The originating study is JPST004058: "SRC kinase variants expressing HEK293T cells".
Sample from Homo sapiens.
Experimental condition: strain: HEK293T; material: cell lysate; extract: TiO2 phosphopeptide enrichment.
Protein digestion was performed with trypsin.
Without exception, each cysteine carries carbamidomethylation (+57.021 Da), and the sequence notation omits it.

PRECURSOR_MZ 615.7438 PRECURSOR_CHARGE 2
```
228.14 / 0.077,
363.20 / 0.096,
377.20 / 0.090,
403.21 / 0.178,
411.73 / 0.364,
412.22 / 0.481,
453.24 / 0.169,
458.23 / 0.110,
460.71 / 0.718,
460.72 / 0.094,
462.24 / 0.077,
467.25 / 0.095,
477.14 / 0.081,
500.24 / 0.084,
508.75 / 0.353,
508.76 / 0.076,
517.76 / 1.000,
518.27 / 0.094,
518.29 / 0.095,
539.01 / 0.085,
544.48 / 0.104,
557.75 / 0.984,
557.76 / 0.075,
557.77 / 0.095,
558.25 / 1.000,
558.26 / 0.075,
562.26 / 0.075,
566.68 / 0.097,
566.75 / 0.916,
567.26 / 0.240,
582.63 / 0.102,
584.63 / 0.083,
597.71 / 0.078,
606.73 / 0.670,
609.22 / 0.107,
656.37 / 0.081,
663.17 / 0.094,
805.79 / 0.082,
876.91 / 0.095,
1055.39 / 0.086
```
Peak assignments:
m/z 403.21: y3
m/z 656.37: y5
m/z 460.71: y7++
m/z 363.20: y6-H3PO4++
m/z 411.73: y7-H3PO4++
m/z 477.14: b4-H3PO4
m/z 566.75: precursor-H3PO4++
m/z 606.73: precursor-H2O++
Sequence: ET[Phospho]PS[Phospho]PRPMR
Match confidence: very strong
Precursor error: +5.3 ppm
Matched intensity: 32%
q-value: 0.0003
Observed mass: 1229.473 Da